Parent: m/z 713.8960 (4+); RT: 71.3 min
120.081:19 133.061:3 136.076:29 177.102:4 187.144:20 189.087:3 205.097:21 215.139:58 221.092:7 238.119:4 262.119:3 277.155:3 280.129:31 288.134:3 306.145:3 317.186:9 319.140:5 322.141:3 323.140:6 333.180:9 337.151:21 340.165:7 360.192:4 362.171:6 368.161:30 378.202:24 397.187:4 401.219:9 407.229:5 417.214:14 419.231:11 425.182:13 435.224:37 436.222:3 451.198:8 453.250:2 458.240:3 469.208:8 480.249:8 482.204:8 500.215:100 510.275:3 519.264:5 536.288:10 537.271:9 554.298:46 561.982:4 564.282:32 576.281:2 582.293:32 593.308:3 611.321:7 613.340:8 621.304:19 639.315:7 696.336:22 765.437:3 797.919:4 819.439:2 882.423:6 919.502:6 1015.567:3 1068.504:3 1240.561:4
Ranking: {"AAGPPTPGLGPVPGPGPGPGPGSVPRRLDPK": "60%"}
Explained peaks:
765.44 → y15^2+
561.98 → y17^3+
919.50 → y19^2+
613.34 → y19^3+
819.44 → b10
1015.57 → b12

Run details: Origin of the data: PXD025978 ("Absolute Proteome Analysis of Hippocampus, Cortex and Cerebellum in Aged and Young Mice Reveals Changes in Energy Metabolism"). The sample was prepared from Mus musculus. The sample: strain: C57BL/10J; extract: SDS lysate, MED FASP LysC and trypsin digest. The peptides come from proteins digested with trypsin. Tandem mass spectra were obtained on Q Exactive HF by means of HCD fragmentation.